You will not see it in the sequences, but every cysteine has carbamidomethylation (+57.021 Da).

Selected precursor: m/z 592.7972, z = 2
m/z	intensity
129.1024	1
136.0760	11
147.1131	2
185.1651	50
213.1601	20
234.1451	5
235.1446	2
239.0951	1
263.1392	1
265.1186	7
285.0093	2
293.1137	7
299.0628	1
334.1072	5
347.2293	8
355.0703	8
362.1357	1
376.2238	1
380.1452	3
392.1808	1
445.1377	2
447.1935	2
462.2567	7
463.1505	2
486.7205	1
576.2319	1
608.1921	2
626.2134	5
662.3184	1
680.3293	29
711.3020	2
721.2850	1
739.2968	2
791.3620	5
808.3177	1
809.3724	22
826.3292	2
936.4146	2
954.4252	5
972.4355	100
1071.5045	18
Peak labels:
* 147.1131 = y1
* 234.1451 = y2
* 347.2293 = y3
* 462.2567 = y4
* 680.3293 = y6
* 809.3724 = y7
* 972.4355 = y8
* 486.7205 = y8++
* 1071.5045 = y9
* 213.1601 = b2
* 376.2238 = b3
* 129.1024 = y1-H2O
* 662.3184 = y6-H2O
* 791.3620 = y7-H2O
* 954.4252 = y8-H2O
* 185.1651 = a2
* 235.1446 = int. VY-CO
* 263.1392 = int. VY
* 265.1186 = int. YE-CO
* 293.1137 = int. YE
* 334.1072 = int. SMD
* 362.1357 = int. YES-H2O
* 380.1452 = int. YES
* 392.1808 = int. VYE
* 447.1935 = int. SMDL
* 463.1505 = int. ESMD
* 136.0760 = imm Y
Proposed sequence: IVYESMDLSK
Confidence: confident, 99%
Close rivals: none
Modifications: none
Calculated monoisotopic mass: 1183.5795 Da
Precursor mass error: +0.3 ppm
Intensity explained: 91%
Backbone bonds with an ion: 8 of 9
Protein match: Sepiapterin reductase (LOC113497302, A0A7E5VW86)
Residues: 68-77
Organism: Trichoplusia ni
Precursor neutral mass: 1183.580 Da
Residues the ladder does not order: S5-M6

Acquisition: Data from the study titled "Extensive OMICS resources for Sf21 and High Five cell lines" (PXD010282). Organisms in this study: Spodoptera frugiperda and Trichoplusia ni. The sample: strain: High Five; material: cells; extract: tryptic peptides, high pH reversed-phase prefractionated; method: MaxQuant Andromeda peak list, HCD FTMS. Digest: trypsin. These are deconvoluted peaks, so an ion of higher charge, the precursor included, can appear at its 1+ m/z.